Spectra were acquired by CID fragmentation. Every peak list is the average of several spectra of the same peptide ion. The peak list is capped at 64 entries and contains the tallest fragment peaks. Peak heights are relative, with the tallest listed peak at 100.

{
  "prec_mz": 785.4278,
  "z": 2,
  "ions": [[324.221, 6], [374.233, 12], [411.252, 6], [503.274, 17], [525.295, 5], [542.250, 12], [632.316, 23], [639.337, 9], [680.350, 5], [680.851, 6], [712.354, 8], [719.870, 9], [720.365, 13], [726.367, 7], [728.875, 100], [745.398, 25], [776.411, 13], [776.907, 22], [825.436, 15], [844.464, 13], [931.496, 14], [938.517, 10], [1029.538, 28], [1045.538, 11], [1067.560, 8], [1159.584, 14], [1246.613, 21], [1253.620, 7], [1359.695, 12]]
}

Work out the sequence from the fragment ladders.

Given a precursor m/z of 785.4278 and a charge of 2+, the neutral mass equals 1568.841 Da.

y ions, from the C-terminus, starting at water plus a proton (19.018):
y ion 374.233: +355.215 = a stretch of undetermined residues
y ion 503.274: +129.041 = E
y ion 632.316: +129.042 = E
y ion 745.398: +113.082 = L/I
y ion 844.464: +99.066 = V
y ion 931.496: +87.032 = S
y ion 1045.538: +114.042 = N
y ion 1159.584: +114.046 = N
y ion 1246.613: +87.029 = S
y ion 1359.695: +113.082 = L/I
Gap from the last y ion to MH+: 210.15 = a gap (could be L/I + P, in either order)

b series, reading in from the N-terminus, initial value a proton (1.007):
b ion 324.221: +323.214 = a stretch of undetermined residues
b ion 411.252: +87.031 = S
b ion 525.295: +114.043 = N
b ion 639.337: +114.042 = N
b ion 726.367: +87.030 = S
b ion 825.436: +99.069 = V
b ion 938.517: +113.081 = L/I
b ion 1067.560: +129.043 = E
b ion 1253.620: +186.060 = a gap (could be W, or A + D, or E + G, in either order)
Final b -> MH+ less water: 298.22 = a stretch of undetermined residues

Joining the ladders at b 1253.620 and y 374.233: 57.00 = G

Result: (210.15 Da)LSNNSVLEEG(298.22 Da), incomplete where a mass is shown. I and L are not distinguished.

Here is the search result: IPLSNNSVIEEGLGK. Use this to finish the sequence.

IP weighs 210.137, for the gap of 210.15.
LGK weighs 298.200, for the gap of 298.22.
The whole peptide comes to 1568.841 Da, against 1568.841 measured.

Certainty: 0.99
Marked peaks: 728.875 y(14)²⁺; 745.398 y(7); 632.316 y(6); 776.907 parent-NH3²⁺; 1246.613 y(12); 503.274 y(5); 825.436 b(8); 931.496 y(9); 1159.584 y(11); 844.464 y(8); 720.365 y(14)-NH3²⁺; 776.411 parent-H2O²⁺; 374.233 y(4); 1359.695 y(13); 1045.538 y(10); 938.517 b(9); 639.337 b(6); 719.870 y(14)-H2O²⁺; 1067.560 b(10); 726.367 b(7); 1253.620 b(12); 411.252 b(4); 324.221 b(3); 680.851 y(13)²⁺ iso1; 680.350 y(13)²⁺; 525.295 b(5)